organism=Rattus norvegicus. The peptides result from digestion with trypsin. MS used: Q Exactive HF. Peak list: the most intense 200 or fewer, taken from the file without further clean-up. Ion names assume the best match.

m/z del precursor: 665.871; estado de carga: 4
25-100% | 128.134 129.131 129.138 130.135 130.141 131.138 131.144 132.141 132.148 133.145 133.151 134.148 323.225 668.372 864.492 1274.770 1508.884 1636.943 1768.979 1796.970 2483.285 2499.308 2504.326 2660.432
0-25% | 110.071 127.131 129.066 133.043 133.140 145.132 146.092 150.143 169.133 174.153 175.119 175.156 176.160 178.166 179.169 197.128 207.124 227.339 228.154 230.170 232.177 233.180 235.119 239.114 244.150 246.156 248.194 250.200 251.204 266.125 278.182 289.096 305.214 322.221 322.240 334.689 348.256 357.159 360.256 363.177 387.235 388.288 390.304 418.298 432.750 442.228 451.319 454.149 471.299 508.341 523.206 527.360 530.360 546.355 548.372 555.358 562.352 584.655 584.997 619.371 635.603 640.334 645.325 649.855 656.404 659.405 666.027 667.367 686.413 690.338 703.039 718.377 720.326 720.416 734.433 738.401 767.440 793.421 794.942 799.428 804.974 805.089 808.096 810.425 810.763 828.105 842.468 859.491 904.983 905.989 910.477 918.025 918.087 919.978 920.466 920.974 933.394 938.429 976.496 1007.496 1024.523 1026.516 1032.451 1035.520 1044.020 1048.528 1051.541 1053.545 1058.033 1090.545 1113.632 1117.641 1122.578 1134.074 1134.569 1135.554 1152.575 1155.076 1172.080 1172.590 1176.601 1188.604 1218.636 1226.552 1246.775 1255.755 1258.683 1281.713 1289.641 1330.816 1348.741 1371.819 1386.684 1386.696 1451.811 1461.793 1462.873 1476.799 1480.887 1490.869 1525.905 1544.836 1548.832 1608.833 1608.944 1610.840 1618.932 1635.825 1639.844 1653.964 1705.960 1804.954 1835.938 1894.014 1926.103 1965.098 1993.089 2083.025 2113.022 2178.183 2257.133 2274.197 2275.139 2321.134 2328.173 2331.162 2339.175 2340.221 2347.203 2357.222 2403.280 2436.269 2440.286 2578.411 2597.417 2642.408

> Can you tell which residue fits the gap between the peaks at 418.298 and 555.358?
The separation is 137.060, consistent with histidine (H) at residue mass 137.059.

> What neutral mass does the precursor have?
That works out to 2659.455 Da: (m/z − 1.00728) × 4.

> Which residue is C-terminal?
K = lysine.

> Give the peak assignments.
- 451.319: y1
- 508.341: y2
- 668.372: y3
- 334.689: y3^2
- 767.440: y4
- 864.492: y5
- 432.750: y5^2
- 1024.523: y6
- 1152.575: y7
- 1289.641: y8
- 645.325: y8^2
- 1386.696: y9
- 418.298: b1
- 555.358: b2
- 278.182: b2^2
- 656.404: b3
- 842.468: b5
- 1274.770: b6
- 1371.819: b7
- 686.413: b7^2
- 1508.884: b8
- 1636.943: b9
- 1796.970: b10
- 1894.014: b11
- 1993.089: b12
- 718.377: b13^3
- 1007.496: y6-NH3
- 1135.554: y7-NH3
- 1490.869: b8-H2O
- 1618.932: b9-H2O
- 390.304: a1
- 527.360: a2
- 1246.775: a6
- 1480.887: a8
- 1608.944: a9
- 1768.979: a10
- 1965.098: a12
- 357.159: internal C[+57.0215]PV
- 363.177: internal PHQ
- 523.206: internal PHQC[+57.0215]
- 619.371: internal GEK[+304.2071]
- 659.405: internal EK[+304.2071]P
- 720.416: internal TGEK[+304.2071]
- 110.071: Imm-H
- 133.043: Imm-C(cam)
- 305.214: tag ion
- 127.131: reporter
- 128.134: reporter
- 129.131: reporter
- 129.138: reporter
- 130.135: reporter
- 130.141: reporter
- 131.138: reporter
- 131.144: reporter
- 132.141: reporter
- 132.148: reporter
- 133.140: reporter
- 133.145: reporter
- 133.151: reporter
- 134.148: reporter

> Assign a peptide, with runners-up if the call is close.
1. [+304.2071]-IHTGEK[+304.2071]PHQC[+57.0215]PVC[+57.0215]GK[+304.2071] (high)